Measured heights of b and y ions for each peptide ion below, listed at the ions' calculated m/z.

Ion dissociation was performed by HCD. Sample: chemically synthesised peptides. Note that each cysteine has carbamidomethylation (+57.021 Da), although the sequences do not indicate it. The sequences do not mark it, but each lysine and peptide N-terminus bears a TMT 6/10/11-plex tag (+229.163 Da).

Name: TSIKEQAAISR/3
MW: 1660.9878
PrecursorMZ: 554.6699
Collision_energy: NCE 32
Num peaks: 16
175.119 100 y(1)
262.151 12 y(2)
331.218 24 b(1)
444.800 24 b(4)(2+)
446.272 6 y(4)
509.321 59 b(5)(2+)
517.309 12 y(5)
531.334 6 b(3)
566.338 12 y(8)(2+)
573.350 18 b(6)(2+)
608.869 29 b(7)(2+)
622.880 6 y(9)(2+)
644.387 65 b(8)(2+)
666.396 24 y(10)(2+)
700.929 35 b(9)(2+)
744.445 41 b(10)(2+)

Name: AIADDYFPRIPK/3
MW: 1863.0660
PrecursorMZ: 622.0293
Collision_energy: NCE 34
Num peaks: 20
237.168 1 y(2)(2+)
301.207 9 b(1)
376.276 3 y(1)
414.291 5 b(2)
420.287 7 y(5)(2+)
473.328 18 y(2)
485.328 3 b(3)
493.821 2 y(6)(2+)
575.353 100 y(7)(2+)
586.413 5 y(3)
600.355 18 b(4)
632.866 31 y(8)(2+)
639.838 6 b(9)(2+)
690.380 1 y(9)(2+)
715.382 38 b(5)
725.898 4 y(10)(2+)
782.440 5 y(11)(2+)
839.566 1 y(5)
878.446 6 b(6)
1025.514 3 b(7)

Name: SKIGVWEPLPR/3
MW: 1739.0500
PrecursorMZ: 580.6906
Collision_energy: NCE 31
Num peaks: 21
175.119 9 y(1)
272.172 6 y(2)
317.202 2 b(1)
337.734 7 b(2)(2+)
394.276 9 b(3)(2+)
422.786 9 b(4)(2+)
472.321 22 b(5)(2+)
482.309 60 y(4)
565.360 18 b(6)(2+)
611.351 4 y(5)
629.882 100 b(7)(2+)
678.408 13 b(8)(2+)
712.435 4 y(10)(2+)
734.950 23 b(9)(2+)
783.476 5 b(10)(2+)
797.430 10 y(6)
896.499 2 y(7)
943.634 2 b(5)
953.520 7 y(8)
1066.604 2 y(9)
1258.756 1 b(7)

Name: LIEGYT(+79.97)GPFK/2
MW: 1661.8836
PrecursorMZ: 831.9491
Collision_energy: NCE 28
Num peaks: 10
343.254 41 b(1)
376.276 44 y(1)
456.338 33 b(2)
523.344 5 y(2)
585.381 30 b(3)
620.397 18 y(3)
642.402 11 b(4)
660.826 3 y(9)(2+)
677.418 100 y(4)
805.466 16 b(5)

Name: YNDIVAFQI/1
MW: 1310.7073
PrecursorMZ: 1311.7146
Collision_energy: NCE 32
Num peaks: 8
393.234 9 b(1)
507.276 8 b(2)
622.303 100 b(3)
735.387 56 b(4)
834.456 59 b(5)
905.493 52 b(6)
1052.561 19 b(7)
1180.620 9 b(8)

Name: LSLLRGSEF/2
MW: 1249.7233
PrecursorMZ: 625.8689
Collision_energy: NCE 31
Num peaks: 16
166.086 18 y(1)
295.129 4 y(2)
343.254 35 b(1)
382.161 1 y(3)
406.781 51 b(5)(2+)
430.286 12 b(2)
435.292 6 b(6)(2+)
439.182 1 y(4)
478.808 9 b(7)(2+)
543.329 100 b(8)(2+)
595.283 5 y(5)
656.454 29 b(4)
708.367 6 y(6)
821.452 7 y(7)
908.484 42 y(8)
1085.652 2 b(8)